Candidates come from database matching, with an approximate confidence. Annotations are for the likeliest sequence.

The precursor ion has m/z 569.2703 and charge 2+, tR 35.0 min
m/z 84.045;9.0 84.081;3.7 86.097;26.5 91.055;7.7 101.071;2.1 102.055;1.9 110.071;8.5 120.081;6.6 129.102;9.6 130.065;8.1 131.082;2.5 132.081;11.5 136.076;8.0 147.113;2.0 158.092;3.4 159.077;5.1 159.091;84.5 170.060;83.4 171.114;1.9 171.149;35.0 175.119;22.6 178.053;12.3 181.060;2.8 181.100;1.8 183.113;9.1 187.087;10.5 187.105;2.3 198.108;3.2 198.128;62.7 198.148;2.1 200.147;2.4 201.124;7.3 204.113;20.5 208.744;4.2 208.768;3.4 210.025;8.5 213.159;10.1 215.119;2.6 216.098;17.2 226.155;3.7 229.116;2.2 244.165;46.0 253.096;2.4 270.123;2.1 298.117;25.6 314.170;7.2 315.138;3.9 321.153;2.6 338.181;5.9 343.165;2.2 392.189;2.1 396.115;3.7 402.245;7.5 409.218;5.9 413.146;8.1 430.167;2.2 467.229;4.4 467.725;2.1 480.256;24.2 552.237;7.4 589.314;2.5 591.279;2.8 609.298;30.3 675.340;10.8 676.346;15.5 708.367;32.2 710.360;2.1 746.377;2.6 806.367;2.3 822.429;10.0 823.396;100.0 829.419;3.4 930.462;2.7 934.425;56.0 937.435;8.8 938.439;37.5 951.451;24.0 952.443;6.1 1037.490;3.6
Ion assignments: imm E-H2O = 84.045; imm Q = 101.071; imm E = 102.055; imm Y = 136.076; y1-NH3 = 158.092; imm W = 159.091; y1 = 175.119; int(VE-CO) = 201.124; int(VE) = 229.116; b2-NH3 = 298.117; y2-NH3 = 321.153; y2 = 338.181; y3-NH3 = 392.189; y3 = 409.218; b3-NH3 = 413.146; b3 = 430.167; y8-H2O²⁺ = 467.229; y4 = 480.256; y5 = 609.298; y6 = 708.367; y7-NH3 = 806.367; y7 = 823.396; y8-NH3 = 934.425; y8 = 951.451
Putative peptide: WQDVEAAYR
Chance of being right: 0.99
PTMs: none
Share of listed intensity explained: 44%
Bonds covered: 8 of 8
From protein: ATP-grasp domain-containing protein (RAM_31985, A0A9R0P257)
Location: 355-363
Protein's organism: Amycolatopsis mediterranei
Measured neutral mass: 1136.526 Da
Order not fixed by the main ion series: none
Probable second peptide in the scan: VVDFSADQVR, 2+, precursor 568.29. Ions: b3 = 314.170; y3 = 402.245; y6 = 675.340; y8 = 937.435

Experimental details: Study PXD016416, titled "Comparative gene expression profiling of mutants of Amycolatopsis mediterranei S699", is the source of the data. The sample was prepared from Amycolatopsis mediterranei S699. Conditions of this sample: material: cells. Cleavage enzyme: trypsin. Acquisition was done on Q Exactive.